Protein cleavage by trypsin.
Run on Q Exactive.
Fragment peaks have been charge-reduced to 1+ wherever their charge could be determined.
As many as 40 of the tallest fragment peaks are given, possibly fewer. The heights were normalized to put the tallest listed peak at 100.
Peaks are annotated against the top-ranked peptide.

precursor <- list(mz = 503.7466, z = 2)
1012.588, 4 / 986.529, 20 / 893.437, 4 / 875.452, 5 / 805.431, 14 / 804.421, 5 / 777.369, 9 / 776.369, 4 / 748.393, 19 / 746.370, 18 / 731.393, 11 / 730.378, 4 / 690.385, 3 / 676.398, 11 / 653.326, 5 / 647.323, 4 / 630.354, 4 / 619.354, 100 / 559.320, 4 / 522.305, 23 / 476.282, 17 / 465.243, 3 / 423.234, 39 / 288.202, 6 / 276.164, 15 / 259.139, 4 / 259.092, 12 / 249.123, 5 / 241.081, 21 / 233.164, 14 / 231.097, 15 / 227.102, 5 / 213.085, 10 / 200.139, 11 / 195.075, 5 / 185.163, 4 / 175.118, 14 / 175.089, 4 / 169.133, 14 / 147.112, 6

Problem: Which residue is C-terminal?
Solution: Arginine [R].

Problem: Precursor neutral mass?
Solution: 1005.479 Da, calculated as (m/z − 1.00728) × 2.

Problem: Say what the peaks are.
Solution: 619.35 -> y5, 423.23 -> y3, 522.31 -> y4, 241.08 -> b2-H2O, 748.39 -> y6, 276.16 -> y2, 231.10 -> a2, 175.12 -> y1, 259.09 -> b2, 249.12 -> FT internal, 227.10 -> EP internal, 259.14 -> y2-NH3, 730.38 -> y6-H2O

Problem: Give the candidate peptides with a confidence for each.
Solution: EEEPVFTR
How sure: near certain

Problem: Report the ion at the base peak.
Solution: m/z 619.354 is due to y5, that is, the last 5 residues (PVFTR), charge 1+.

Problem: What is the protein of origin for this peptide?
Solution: Protein PRRC2C (PRRC2C, Q9Y520), residues 623 to 630.